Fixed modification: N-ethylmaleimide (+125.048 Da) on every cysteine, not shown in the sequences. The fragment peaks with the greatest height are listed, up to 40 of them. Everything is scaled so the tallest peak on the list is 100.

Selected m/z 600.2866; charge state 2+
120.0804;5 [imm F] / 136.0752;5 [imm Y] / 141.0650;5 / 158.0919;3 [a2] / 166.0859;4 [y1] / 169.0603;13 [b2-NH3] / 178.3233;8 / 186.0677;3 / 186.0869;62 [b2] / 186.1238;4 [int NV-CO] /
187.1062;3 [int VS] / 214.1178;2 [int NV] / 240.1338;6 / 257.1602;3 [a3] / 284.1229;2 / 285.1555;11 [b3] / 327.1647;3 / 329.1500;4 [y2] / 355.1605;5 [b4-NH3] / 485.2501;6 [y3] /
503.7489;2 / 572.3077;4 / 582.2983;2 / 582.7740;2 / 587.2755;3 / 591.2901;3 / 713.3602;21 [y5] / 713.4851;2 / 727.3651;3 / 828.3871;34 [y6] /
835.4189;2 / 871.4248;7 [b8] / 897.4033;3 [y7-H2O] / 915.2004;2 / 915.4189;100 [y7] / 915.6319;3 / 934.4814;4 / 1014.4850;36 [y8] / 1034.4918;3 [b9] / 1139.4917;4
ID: ANVSDLDRYF
ID confidence: very high, 99%
Share of listed intensity explained: 84%
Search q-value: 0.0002
Observed mass: 1198.559 Da
Specificity: one end was not made by the enzyme

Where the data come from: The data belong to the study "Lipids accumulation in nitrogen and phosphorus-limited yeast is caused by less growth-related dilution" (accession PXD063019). Species in the dataset: Yarrowia lipolytica and Rhodotorula toruloides. The sample: strain: IFO0880; material: cells; method: label-free data-dependent acquisition, Orbitrap Fusion Lumos. The proteins were cleaved with trypsin. The fragmentation method was HCD.